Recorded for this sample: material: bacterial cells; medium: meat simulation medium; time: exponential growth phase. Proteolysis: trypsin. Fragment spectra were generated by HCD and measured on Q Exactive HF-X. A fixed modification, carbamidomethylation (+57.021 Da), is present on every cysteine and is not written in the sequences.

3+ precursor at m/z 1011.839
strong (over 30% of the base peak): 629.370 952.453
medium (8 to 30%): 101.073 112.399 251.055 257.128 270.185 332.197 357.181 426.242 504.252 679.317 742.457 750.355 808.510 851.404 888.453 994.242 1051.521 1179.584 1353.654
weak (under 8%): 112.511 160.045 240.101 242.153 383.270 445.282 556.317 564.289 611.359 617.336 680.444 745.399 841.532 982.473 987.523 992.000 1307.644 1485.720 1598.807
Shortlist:
* IDQFLQPHEVDYLQQQVTTADEM[+15.9949]LR [99%]
Modifications: oxidation on M23
Molecular formula: C132H205N35O45S
Explained intensity: 41%
Cleavages seen: 14 of 24
Source protein: Glucose-6-phosphate isomerase (pgi, A0A2R8A240)
Protein's organism: Carnobacterium divergens
Neutral mass: 3032.495 Da
Peak annotations:
  564.289 y4
  679.317 y5
  750.355 y6
  851.404 y7
  952.453 y8
  1051.521 y9
  1179.584 y10
  1307.644 y11
  357.181 b3
  504.252 b4
  617.336 b5
  745.399 b6
  1485.720 b12
  1598.807 b13
  992.000 b16^2
  888.453 y8-CH4SO
  987.523 y9-CH4SO
  101.073 immonium Q